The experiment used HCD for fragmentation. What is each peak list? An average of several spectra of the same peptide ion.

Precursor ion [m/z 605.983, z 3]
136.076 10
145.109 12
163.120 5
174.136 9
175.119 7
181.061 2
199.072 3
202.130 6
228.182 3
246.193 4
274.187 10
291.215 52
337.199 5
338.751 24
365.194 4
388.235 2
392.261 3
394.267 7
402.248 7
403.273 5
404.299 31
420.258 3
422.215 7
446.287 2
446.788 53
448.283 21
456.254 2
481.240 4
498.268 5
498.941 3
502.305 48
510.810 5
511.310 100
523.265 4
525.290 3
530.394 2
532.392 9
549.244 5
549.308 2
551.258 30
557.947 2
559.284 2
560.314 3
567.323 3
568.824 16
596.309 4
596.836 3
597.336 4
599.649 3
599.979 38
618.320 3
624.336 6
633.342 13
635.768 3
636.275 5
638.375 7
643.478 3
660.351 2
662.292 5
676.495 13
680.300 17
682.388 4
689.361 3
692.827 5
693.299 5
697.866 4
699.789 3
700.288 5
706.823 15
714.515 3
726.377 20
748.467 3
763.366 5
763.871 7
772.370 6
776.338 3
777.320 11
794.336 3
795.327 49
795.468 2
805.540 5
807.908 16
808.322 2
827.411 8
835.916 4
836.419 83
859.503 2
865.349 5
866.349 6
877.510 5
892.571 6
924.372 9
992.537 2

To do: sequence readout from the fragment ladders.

From precursor m/z 605.983 and charge 3+, the neutral mass comes to 1814.927 Da.

y series read C-terminus first; origin at water plus a proton (19.018):
y1 291.215: +272.197 = K(+144.10)
y2 404.299: +113.084 = L/I
y3 676.495: +272.196 = K(+144.10)
y4 805.540: +129.045 = E
y5 892.571: +87.031 = S
Final y -> MH+: 923.36 = a stretch that the mass alone does not identify

b series, N-terminal residue first, counted from a proton (1.007):
b1 202.130: +201.123 = G with the terminal +144.10
b2 365.194: +163.064 = Y
b3 422.215: +57.021 = G
b4 551.258: +129.043 = E
b5 680.300: +129.042 = E
b6 795.327: +115.027 = D
b7 924.372: +129.045 = E

The peptide comes out as [iTRAQ4plex]-GYGEEDESEK[iTRAQ4plex]IK[iTRAQ4plex], calculated mass 1814.926 Da. The steps do not tell L from I, so the letters chosen there are not shown by the ladders.

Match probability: 0.99
Labelled peaks: 136.08: imm Y, 145.11: cleaved tag, 174.14: a1, 202.13: b1, 274.19: y1-17, 291.22: y1, 337.20: a2, 338.75: y3^2, 365.19: b2, 394.27: y4-18^2, 402.25: int(EK[iTRAQ4plex]), 403.27: y4^2, 404.30: y2, 422.22: b3, 446.79: y5^2, 502.31: y6-18^2, 511.31: y6^2, 523.27: a4, 551.26: b4, 560.31: y7-17^2, 568.82: y7^2, 599.98: p-18^3, 618.32: int(ESEK[iTRAQ4plex]), 624.34: y8-18^2, 633.34: y8^2, 662.29: b5-18, 676.50: y3, 680.30: b5, 697.87: y9^2, 706.82: b10^2, 726.38: y10^2, 763.37: b11^2, 763.87: b11^2 isotope, 777.32: b6-18, 795.33: b6, 805.54: y4, 807.91: y11^2, 892.57: y5, 924.37: b7